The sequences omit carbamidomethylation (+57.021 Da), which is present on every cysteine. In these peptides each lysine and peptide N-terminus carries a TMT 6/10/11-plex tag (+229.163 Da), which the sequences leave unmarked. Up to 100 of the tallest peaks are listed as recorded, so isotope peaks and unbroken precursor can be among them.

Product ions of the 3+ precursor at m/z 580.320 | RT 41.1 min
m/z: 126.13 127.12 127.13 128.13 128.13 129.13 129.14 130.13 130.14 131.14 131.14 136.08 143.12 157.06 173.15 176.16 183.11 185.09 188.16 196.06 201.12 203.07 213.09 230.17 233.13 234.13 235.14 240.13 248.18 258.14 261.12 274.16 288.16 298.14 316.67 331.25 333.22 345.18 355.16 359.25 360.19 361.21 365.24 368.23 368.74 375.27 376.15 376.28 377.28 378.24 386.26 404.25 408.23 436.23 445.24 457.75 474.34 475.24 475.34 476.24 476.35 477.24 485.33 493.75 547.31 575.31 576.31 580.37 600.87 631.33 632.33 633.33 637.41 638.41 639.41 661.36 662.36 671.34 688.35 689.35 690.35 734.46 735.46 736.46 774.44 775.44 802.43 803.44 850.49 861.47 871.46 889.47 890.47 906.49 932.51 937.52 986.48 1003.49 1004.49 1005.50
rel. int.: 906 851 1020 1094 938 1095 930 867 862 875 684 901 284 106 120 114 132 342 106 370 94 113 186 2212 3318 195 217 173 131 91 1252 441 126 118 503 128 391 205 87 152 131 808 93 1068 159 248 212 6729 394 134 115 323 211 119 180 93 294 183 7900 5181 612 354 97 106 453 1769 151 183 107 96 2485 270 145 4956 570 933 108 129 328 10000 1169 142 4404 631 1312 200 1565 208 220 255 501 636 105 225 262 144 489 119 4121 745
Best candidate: MDVGGLSDPYVK, probability 99%
Mods: only the fixed ones
Theoretical neutral mass: 1737.9377 Da
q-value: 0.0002
Neutral mass: 1737.938 Da
Fragment assignments:
126.13	tag reporter
127.12	tag reporter
127.13	tag reporter
128.13	tag reporter
128.13	tag reporter
129.13	tag reporter
129.14	tag reporter
130.13	tag reporter
130.14	tag reporter
131.14	tag reporter
131.14	tag reporter
136.08	imm(Y)
183.11	internal LS-H2O
185.09	internal DP-CO
201.12	internal LS
203.07	internal SD
213.09	internal DP
230.17	intact tag
233.13	internal PY-CO
234.13	internal PY-CO M+1
240.13	internal GLS-H2O
258.14	internal GLS
261.12	internal PY
333.22	a1
359.25	y1-NH3
360.19	internal PYV
361.21	b1
368.23	y4 2+
368.74	y4 2+ M+1
376.15	internal DPY
376.28	y1
377.28	y1 M+1
475.34	y2
476.24	b2
476.35	y2 M+1
477.24	b2 M+1
547.31	a3
575.31	b3
576.31	b3 M+1
632.33	b4
633.33	b4 M+1
638.41	y3
639.41	y3 M+1
661.36	a5
662.36	a5 M+1
671.34	b5-H2O
689.35	b5
690.35	b5 M+1
735.46	y4
736.46	y4 M+1
774.44	a6
775.44	a6 M+1
802.43	b6
803.44	b6 M+1
850.49	y5
861.47	a7
871.46	b7-H2O
889.47	b7
890.47	b7 M+1
937.52	y6
986.48	b8-H2O
1004.49	b8
1005.50	b8 M+1

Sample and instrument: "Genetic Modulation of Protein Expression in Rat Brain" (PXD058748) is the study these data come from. The sample under study is from Rattus norvegicus. Sample conditions: material: whole brain. Peptides were generated by digestion with trypsin. Acquired on Orbitrap Fusion with HCD.